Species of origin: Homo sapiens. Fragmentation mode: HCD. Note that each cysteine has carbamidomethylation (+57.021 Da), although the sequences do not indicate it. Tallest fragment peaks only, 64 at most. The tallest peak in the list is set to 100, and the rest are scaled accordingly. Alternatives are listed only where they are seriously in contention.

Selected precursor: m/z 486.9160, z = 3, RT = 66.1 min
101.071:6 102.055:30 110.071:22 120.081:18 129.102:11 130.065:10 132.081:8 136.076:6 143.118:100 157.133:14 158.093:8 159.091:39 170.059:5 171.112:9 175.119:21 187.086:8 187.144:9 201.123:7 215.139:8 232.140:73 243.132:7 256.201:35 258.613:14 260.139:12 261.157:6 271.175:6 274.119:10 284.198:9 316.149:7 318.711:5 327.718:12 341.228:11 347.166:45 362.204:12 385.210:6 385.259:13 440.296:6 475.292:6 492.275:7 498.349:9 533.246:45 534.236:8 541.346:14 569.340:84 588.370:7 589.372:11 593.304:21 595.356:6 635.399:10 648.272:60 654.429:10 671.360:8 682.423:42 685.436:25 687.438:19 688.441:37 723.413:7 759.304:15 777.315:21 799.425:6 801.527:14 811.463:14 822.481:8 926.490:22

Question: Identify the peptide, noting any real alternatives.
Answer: ALRVELEDWN[Deamidated]GR
Chance of being right: 99%

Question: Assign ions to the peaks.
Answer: 175.119 y1; 232.140 y2; 347.166 y3; 533.246 y4; 648.272 y5; 777.315 y6; 341.228 b3; 440.296 b4; 569.340 b5; 682.423 b6; 811.463 b7; 926.490 b8; 158.093 y1-17; 258.613 y4-17^2; 759.304 y6-18; 157.133 a2; 541.346 a5; 654.429 a6; 215.139 int(EL-28); 243.132 int(EL); 102.055 immonium E; 159.091 immonium W

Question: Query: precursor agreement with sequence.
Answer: The error is -0.1 ppm, given a calculated m/z of 486.9160.